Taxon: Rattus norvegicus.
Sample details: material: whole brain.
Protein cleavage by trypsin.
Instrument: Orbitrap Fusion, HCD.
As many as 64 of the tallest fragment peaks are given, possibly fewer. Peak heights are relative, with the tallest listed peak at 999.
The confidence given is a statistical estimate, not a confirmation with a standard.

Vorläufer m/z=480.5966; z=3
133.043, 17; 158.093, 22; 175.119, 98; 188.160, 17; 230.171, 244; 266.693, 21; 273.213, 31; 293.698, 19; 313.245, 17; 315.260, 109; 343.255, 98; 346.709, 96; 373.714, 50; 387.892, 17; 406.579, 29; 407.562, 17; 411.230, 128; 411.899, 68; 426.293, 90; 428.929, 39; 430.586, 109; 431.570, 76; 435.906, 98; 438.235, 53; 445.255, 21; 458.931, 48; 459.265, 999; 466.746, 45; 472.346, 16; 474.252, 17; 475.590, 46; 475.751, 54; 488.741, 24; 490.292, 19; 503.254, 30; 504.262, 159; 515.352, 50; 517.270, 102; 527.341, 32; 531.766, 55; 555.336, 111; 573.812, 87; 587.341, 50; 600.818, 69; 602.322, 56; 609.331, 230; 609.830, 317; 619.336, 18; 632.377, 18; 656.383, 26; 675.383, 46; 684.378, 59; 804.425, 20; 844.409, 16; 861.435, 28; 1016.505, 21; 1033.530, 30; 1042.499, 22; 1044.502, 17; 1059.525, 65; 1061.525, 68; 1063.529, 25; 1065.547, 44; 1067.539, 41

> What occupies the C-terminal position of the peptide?
Arginine, symbol R.

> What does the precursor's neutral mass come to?
1438.768 Da, obtained as 3 × (m/z − 1.00728).

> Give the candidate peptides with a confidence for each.
[TMT6plex]-LM[Oxidation]EEC[Carbamidomethyl]K[TMT6plex]R
Probability: 0.99

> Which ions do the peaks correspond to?
459.265,p-CH4SO^3+
230.171,tag ion
411.230,y4^2+
555.336,b3-CH4SO
315.260,a1
175.119,y1
343.255,b1
346.709,y3^2+
426.293,b2-CH4SO
684.378,b4-CH4SO
475.751,y5^2+
515.352,y2-NH3
675.383,y3-NH3
466.746,y5-H2O^2+
1033.530,y6-CH4SO
158.093,y1-NH3
266.693,y2^2+
804.425,y4-NH3
490.292,b2
619.336,b3
133.043,immonium C(cam)
844.409,b5-CH4SO

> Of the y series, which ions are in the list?
y1, y2, y3, y4 and y5.